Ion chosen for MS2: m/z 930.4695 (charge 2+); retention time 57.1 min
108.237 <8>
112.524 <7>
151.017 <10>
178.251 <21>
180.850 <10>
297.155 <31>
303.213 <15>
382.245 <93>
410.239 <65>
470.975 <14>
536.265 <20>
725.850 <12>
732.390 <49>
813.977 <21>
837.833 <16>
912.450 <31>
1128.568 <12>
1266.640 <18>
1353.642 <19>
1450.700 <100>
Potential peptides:
* KN[Ammonia-loss]ALPSSTSTSAPVSSTNK - 40%
Peak identities: 536.265 y5+ | 732.390 y7+ | 1266.640 y13+ | 1353.642 y14+ | 1450.700 y15+ | 725.850 y15++ | 297.155 b3+ | 410.239 b4+ | 1128.568 b12+ | 382.245 a4+

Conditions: Sample details: organism: Saccharomyces cerevisiae. Protease for the digest: trypsin. Spectra were acquired by HCD fragmentation.